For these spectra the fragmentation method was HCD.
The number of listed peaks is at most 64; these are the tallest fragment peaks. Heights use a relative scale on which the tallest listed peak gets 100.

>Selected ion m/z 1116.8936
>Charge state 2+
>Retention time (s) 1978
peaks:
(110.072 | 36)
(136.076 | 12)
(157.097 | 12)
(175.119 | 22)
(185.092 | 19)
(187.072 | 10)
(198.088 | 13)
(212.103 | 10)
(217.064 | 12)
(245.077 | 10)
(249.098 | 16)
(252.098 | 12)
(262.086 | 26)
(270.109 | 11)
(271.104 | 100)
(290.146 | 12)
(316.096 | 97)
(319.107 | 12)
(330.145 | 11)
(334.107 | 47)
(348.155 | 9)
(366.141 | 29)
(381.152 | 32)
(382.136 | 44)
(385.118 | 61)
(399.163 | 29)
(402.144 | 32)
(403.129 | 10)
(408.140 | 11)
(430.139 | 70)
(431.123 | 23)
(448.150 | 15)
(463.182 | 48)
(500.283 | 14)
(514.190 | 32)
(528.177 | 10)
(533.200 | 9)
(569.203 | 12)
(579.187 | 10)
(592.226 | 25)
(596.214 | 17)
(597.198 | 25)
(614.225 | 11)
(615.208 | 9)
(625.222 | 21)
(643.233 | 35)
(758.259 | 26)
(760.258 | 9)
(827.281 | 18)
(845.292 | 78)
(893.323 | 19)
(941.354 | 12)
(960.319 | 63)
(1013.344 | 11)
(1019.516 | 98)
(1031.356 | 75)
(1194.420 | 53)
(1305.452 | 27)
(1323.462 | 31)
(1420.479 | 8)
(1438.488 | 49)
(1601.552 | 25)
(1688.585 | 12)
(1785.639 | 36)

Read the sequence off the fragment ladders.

Neutral precursor mass: 2231.773 Da, from m/z 1116.8936 at charge 2+.

From a start of water plus a proton (19.018), the y ions read from the C-terminal end:
y2 271.104: +252.086 = a gap that could be D + H
y3 399.163: +128.059 = Q
y4 514.190: +115.027 = D
y5 643.233: +129.043 = E
y6 758.259: +115.026 = D
y7 845.292: +87.033 = S
y8 960.319: +115.027 = D
y9 1031.356: +71.037 = A
y10 1194.420: +163.064 = Y
y11 1323.462: +129.042 = E
y12 1438.488: +115.026 = D
y13 1601.552: +163.064 = Y
y14 1688.585: +87.033 = S
y15 1785.639: +97.054 = P
Subtracting the last y ion from MH+: 447.14 = a stretch that the mass alone does not identify

b series, N-terminal residue first, counted from a proton (1.007):
b? 187.072: +186.065 = a gap that could be W, or A + D, or E + G
b? 334.107: +147.035 = M(+15.99)
b? 448.150: +114.043 = N

Partial sequence: [gap 186.065]M[Oxidation]NPSYDEYADSDEDQ[gap 252.086].

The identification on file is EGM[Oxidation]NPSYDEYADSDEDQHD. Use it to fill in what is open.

186.065 = EG (calculated 186.064)
252.086 = HD (calculated 252.086)
The whole peptide comes to 2231.771 Da, against 2231.773 measured.

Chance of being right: 0.99
Peak assignments: immonium H = 110.072, immonium Y = 136.076, int(PS-CO) = 157.097, int(PS) = 185.092, b2 = 187.072, int(NP) = 212.103, int(DE) = 245.077, int(M[Oxidation]N) = 262.086, b3-CH4SO = 270.109, y2 = 271.104, b3-H2O = 316.096, int(GM[Oxidation]N) = 319.107, int(PSY-H2O) = 330.145, b3 = 334.107, int(PSY) = 348.155, y3-H2O = 381.152, y3-NH3 = 382.136, y3 = 399.163, int(YDE) = 408.140, b4-H2O = 430.139, b4-NH3 = 431.123, b4 = 448.150, int(PSYD) = 463.182, y4 = 514.190, b5-NH3 = 528.177, int(PSYDE) = 592.226, b6-H2O = 614.225, b6-NH3 = 615.208, y5-H2O = 625.222, y5 = 643.233, y6 = 758.259, y7-H2O = 827.281, y7 = 845.292, y15(2+) = 893.323, y8 = 960.319, y9-H2O = 1013.344, y9 = 1031.356, y10 = 1194.420, y11-H2O = 1305.452, y11 = 1323.462, y12-H2O = 1420.479, y12 = 1438.488, y13 = 1601.552, y14 = 1688.585, y15 = 1785.639